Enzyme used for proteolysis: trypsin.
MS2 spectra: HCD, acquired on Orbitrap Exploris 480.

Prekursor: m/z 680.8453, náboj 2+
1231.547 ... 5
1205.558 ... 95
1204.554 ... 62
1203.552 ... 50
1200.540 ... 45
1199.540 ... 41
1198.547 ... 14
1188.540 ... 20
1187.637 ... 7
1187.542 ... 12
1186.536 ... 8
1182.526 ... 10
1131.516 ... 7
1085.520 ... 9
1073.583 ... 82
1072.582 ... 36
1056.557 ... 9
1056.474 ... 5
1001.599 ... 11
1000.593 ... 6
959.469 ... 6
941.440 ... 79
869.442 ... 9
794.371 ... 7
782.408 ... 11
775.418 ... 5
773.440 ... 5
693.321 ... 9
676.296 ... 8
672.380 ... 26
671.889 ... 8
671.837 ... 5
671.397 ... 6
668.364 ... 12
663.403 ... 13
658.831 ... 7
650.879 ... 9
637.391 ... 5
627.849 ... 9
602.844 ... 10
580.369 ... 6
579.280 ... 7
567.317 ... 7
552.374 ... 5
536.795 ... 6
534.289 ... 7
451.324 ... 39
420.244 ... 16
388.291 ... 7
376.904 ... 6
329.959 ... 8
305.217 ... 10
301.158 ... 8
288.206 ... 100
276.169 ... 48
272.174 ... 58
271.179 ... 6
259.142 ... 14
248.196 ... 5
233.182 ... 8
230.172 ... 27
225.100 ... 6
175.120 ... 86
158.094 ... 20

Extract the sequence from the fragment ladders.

The precursor appears at m/z 680.8453 with charge 2+; its neutral mass is 1359.676 Da.

Here is the y series, read from the C-terminus and starting from water plus a proton (19.018):
y1 175.120: +156.102 = R
y2 276.169: +101.049 = T
y ion 579.280: +303.111 = residues left unassigned
y ion 693.321: +114.041 = N
y ion 794.371: +101.050 = T
y ion 941.440: +147.069 = F
Subtracting the last y ion from MH+: 419.24 = D with the terminal +304.21

Reading from the N-terminal end, the b series starts at a proton (1.007):
b1 420.244: +419.237 = D with the terminal +304.21
b2 567.317: +147.073 = F
b3 668.364: +101.047 = T
b4 782.408: +114.044 = N
b5 869.442: +87.034 = S
b7 1085.520: +216.078 = possibly C + L/I, or D + T, or E + S
End of the b ladder to MH+ - H2O: 257.15 = possibly R + T

These singly charged ions give only part of the sequence: [+304.2071]-DFTNS<216.078>TR.

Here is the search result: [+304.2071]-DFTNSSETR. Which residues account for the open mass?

SE weighs 216.075, for the gap of 216.078.
The peptide's calculated mass is 1359.659 Da.

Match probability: 99%
Explained peaks: y1 = 175.120 | y8 = 941.440 | y2 = 276.169 | y1-NH3 = 158.094 | b1 = 420.244 | y2-NH3 = 259.142 | b3 = 668.364 | b4 = 782.408 | tag ion = 305.217 | b5 = 869.442 | b7 = 1085.520 | y6 = 693.321 | y6-NH3 = 676.296 | y5 = 579.280 | b2 = 567.317 | y7 = 794.371 | parent-H2O 2+ = 671.837